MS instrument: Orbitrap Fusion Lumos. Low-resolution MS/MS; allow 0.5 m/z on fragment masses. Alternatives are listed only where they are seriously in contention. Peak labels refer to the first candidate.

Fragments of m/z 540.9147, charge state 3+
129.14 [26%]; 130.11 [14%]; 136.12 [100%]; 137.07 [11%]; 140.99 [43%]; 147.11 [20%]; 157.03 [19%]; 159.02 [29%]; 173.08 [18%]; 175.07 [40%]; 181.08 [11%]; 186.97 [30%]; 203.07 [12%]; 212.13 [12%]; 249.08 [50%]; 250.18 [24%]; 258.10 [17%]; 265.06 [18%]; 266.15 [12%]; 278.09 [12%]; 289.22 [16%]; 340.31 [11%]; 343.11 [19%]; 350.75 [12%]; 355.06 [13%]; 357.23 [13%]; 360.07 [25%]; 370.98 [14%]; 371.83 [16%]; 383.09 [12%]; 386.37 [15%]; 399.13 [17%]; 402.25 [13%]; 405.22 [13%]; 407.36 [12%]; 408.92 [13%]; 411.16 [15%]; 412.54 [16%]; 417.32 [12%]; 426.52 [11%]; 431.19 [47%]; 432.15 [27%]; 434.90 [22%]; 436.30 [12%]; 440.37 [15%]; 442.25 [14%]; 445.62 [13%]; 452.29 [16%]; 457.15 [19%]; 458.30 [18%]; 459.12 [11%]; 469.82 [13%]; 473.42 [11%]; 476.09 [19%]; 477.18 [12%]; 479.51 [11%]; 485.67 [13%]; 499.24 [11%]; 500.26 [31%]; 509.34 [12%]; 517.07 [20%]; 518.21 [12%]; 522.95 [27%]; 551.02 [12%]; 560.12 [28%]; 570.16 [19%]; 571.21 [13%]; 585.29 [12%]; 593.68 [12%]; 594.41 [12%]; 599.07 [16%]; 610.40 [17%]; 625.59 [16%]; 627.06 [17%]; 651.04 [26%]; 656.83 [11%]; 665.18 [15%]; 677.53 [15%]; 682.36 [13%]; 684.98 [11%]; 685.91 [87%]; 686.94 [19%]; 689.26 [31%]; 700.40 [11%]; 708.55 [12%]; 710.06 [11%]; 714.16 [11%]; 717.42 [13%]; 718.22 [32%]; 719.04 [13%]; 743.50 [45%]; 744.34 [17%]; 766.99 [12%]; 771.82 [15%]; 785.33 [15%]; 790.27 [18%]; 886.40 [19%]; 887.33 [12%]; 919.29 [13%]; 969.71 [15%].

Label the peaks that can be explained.
y1 175.07
y3 360.07
y4 431.19
y5 560.12
y6 689.26
y11(2+) 682.36
y12(2+) 718.22
b2 186.97
b3 258.10
b7 785.33
y1-H2O 157.03
a2 159.02
y3-NH3 or a4 343.11

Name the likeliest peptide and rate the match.
ADALREEM(+15.99)EEAANR (prob. 99%)